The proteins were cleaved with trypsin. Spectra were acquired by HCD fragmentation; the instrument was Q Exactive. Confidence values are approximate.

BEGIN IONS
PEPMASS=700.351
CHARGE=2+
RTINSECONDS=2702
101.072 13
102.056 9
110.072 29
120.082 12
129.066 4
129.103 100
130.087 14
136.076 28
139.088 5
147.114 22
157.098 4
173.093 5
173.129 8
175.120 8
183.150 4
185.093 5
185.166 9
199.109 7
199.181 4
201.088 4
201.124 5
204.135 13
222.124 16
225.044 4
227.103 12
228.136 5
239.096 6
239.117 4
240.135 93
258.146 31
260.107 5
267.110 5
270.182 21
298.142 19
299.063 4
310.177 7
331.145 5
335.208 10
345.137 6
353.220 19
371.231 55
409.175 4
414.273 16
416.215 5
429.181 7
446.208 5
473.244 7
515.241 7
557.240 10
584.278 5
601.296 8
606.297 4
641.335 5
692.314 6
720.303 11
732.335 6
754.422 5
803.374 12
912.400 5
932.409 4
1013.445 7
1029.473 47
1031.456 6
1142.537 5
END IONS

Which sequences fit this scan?
EKIPEAMQYYK
Estimated confidence: 0.99
Close rivals: n/a

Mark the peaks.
{"imm. Q": 101.072, "a1": 102.056, "y1-H2O": 129.103, "y1-NH3": 130.087, "imm. Y": 136.076, "y1": 147.114, "internal EA-CO": 173.093, "internal PE-CO": 199.109, "internal EA": 201.088, "internal PE": 227.103, "b2-H2O": 240.135, "b2": 258.146, "internal MQ": 260.107, "internal PEA": 298.142, "y2": 310.177, "internal AMQ": 331.145, "b3-H2O": 353.220, "b3": 371.231, "internal PEAM": 429.181, "y3": 473.244, "y8²⁺": 515.241, "internal PEAMQ": 557.240, "y4-NH3": 584.278, "y4": 601.296, "internal PEAMQY": 720.303, "y5": 732.335, "y6": 803.374, "y7": 932.409, "y8": 1029.473, "y9": 1142.537}

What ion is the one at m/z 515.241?
At m/z 515.241: y8²⁺, corresponding to the last 8 residues (PEAMQYYK), charge 2+.

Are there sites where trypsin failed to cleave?
No cut occurred after K2, so the count is 1.

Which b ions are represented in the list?
b2 and b3.

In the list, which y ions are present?
y1, y2, y3, y4, y5, y6, y7, y8 and y9.